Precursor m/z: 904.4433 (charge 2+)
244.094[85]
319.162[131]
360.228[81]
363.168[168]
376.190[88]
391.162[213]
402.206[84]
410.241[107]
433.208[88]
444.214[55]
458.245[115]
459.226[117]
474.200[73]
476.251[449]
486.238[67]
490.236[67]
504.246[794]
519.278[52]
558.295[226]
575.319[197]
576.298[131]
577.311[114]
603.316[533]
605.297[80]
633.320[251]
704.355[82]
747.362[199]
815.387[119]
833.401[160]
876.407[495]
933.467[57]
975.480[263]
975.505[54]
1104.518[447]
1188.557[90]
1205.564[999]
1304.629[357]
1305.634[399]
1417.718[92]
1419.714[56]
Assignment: GADFLVTEVENGGSLGS(+27.99)K
Confidence in the match: probable
PTMs: formylation on S17
Elemental formula: C77H122N20O30
Calculated monoisotopic mass: 1806.8636 Da
Error: +4.7 ppm
Cleavages seen: 12 of 17
Protein match: Pyruvate kinase PKM (PKM, P14618)
Residues: 189-206
Protein's organism: Homo sapiens
Residues whose order the peaks leave open: G1-D3, S14-L15, G16-K18
Fragment matches: 319.162 = y(3), 519.278 = y(5), 576.298 = y(6), 633.320 = y(7), 747.362 = y(8), 876.407 = y(9), 975.480 = y(10), 1104.518 = y(11), 1205.564 = y(12), 1304.629 = y(13), 1417.718 = y(14), 244.094 = b(3), 391.162 = b(4), 504.246 = b(5), 603.316 = b(6), 704.355 = b(7), 833.401 = b(8), 558.295 = y(6)-H2O, 486.238 = b(5)-H2O, 815.387 = b(8)-H2O, 363.168 = a(4), 476.251 = a(5), 575.319 = a(6), 360.228 = FLV internal, 376.190 = DFL internal, 1305.634 = y(13) iso1

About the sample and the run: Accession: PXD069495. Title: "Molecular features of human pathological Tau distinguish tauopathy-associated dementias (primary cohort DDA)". The origin of the sample is Homo sapiens. Conditions of this sample: material: cerebral cortex; clinical group: chronic traumatic encephalopathy; extract: sarkosyl-insoluble fraction. The digesting enzyme was trypsin. Mass spectrometer: timsTOF Pro.